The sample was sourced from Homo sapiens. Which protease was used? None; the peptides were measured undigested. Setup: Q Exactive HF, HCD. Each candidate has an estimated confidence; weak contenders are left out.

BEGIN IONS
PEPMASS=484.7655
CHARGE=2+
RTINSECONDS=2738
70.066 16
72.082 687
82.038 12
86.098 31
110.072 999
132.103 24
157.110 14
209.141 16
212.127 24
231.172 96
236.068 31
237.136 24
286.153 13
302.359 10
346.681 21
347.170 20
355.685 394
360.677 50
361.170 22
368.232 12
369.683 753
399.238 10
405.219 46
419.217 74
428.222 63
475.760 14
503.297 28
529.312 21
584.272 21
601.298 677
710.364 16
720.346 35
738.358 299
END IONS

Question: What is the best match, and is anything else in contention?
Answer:
1) REISDHVL (0.98)

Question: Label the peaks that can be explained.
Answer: 110.07 = Imm-H; 369.68 = b6++; 72.08 = Imm-V; 601.30 = b5+; 738.36 = b6+; 231.17 = y2+; 419.22 = b7++; 360.68 = b6-H2O++; 720.35 = b6-H2O+; 86.10 = Imm-L/I; 237.14 = int. HV; 132.10 = y1+; 361.17 = b6-NH3++; 584.27 = b5-NH3+; 710.36 = a6+; 209.14 = int. HV-CO; 475.76 = p-H2O++; 286.15 = b2+; 368.23 = y3+; 399.24 = b3+

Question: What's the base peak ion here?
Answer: m/z 110.072 is identified as Imm-H, representing the immonium ion of histidine.